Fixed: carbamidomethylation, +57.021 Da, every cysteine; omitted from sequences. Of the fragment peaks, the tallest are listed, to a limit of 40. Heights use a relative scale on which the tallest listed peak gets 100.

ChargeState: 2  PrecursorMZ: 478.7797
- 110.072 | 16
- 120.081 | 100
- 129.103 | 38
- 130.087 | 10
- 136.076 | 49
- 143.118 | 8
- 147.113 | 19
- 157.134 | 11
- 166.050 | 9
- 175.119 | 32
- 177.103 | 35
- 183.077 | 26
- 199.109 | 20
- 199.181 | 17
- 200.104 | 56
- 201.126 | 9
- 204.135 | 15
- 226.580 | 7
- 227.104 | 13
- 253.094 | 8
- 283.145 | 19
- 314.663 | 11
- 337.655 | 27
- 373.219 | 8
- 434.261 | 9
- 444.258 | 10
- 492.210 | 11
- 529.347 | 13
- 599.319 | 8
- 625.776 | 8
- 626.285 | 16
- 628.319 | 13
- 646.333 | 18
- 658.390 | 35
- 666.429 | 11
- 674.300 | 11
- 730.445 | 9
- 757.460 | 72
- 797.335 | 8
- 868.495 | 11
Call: AQVEQLLR
ID confidence: high
Alternatives: none
Mods: none
Theoretical neutral mass: 955.5451 Da
Error: -0.2 ppm
Share of listed intensity explained: 31%
Bond coverage: 4 of 7
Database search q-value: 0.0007
Observed mass: 955.545 Da
Residues whose order the peaks leave open: A1-Q2, Q5-L7
Identified fragments:
- 175.119: y1
- 183.077: b2-NH3
- 200.104: b2
- 434.261: y7-H2O^2+
- 529.347: y4
- 658.390: y5
- 757.460: y6
- 868.495: y7-NH3

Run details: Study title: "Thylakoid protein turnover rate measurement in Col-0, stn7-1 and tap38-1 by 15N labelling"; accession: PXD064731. Source species: Arabidopsis thaliana. The study asks how state transitions affect thylakoid protein turnover in Arabidopsis. In vivo 15N labelling was used to measure turnover rates in wild type Col-0 and in stn7-1 and tap38-1 knockout mutants, which are locked in State I and State II respectively. Only two wild-type runs, at labelling time points T0 and T1, are present here. Thylakoid proteins reduced (TCEP), alkylated (iodoacetamide), trypsin in-solution digest, C18 desalting; nano-LC (Ultimate 3000, PepMap C18) on Orbitrap Exploris 240 with a long acetonitrile gradient; 15N metabolic labelling for turnover. Experimental condition: strain: Col-0; genotype: wild type; treatment: 15N metabolic labelling. Proteins were digested with trypsin. The peptide ions were fragmented by HCD; the mass spectrometer was Orbitrap Exploris 240.